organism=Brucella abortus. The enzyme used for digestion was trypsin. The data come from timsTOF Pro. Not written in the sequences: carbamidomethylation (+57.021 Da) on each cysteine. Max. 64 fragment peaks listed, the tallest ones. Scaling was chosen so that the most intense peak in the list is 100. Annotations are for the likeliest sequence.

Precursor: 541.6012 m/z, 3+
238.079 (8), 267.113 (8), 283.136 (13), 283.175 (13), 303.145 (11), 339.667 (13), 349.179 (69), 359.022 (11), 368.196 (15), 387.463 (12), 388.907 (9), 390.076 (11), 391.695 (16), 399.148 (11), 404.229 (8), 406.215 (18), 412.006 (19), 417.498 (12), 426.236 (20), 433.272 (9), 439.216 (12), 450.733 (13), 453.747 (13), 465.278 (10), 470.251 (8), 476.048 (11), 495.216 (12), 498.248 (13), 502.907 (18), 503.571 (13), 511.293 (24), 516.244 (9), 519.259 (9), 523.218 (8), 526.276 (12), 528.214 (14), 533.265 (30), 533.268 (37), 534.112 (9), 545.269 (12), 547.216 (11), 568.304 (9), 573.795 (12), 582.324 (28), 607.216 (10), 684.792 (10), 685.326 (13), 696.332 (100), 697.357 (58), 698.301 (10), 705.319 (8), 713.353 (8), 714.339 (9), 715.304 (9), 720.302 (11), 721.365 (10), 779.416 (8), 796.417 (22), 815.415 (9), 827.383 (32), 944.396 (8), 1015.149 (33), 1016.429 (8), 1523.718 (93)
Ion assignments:
404.229 y3 +QTR
533.268 y4 +E
696.332 y5 +Y
685.326 y11++
1523.718 y13 +PG
796.417 b8
516.244 y4-NH3
339.667 y5-H2O++
705.319 y12-NH3++
283.175 internal-PGK
582.324 internal-PGKDIA
First choice: VPGKDIADMYEQTR [90%]
Calculated monoisotopic mass: 1621.7770 Da
Error: +2.9 ppm
Bond coverage: 6 of 13
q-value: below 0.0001
From protein: Glutamyl-tRNA(Gln) amidotransferase subunit A (gatA, Q577Z3)
Position in protein: 338-351
Taxon: Brucella abortus
Residues whose order the peaks leave open: P2-G3, K4-D8, Q12-R14